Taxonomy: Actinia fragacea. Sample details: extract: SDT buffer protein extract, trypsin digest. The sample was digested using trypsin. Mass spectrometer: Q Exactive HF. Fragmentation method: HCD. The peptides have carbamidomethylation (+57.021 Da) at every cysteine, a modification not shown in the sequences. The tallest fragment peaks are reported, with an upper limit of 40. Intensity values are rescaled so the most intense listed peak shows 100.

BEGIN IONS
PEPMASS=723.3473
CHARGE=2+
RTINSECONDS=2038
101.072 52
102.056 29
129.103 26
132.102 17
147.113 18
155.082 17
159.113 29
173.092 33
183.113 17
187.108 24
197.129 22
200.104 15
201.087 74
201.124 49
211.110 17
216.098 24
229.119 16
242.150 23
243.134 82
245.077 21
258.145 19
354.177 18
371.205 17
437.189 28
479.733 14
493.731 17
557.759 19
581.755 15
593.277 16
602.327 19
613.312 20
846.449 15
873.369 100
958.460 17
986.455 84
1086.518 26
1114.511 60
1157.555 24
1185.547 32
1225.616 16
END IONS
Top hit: SQERENELQAEL
ID confidence: secure
Mods: none; Monoisotopic mass: 1444.6794 Da; Intensity explained: 65%; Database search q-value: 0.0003; Protein: Major antigen-like (LOC116302485, A0A6P8ILG1); Location: 2551-2562; Neutral mass: 1444.680 Da; Residues the ladder does not order: S1-Q2, E3-E7
Ions assigned: 873.369 (b7), 986.455 (b8), 243.134 (y2-H2O), 201.087 (int(AE)), 1114.511 (b9), 101.072 (imm. Q), 173.092 (int(AE-CO)), 1185.547 (b10), 102.056 (imm. E), 437.189 (b7++), 1086.518 (a9), 1157.555 (a10), 216.098 (b2), 242.150 (int(LQ)), 557.759 (b9++), 132.102 (y1), 493.731 (b8++), 958.460 (a8), 593.277 (b10++), 200.104 (int(QA))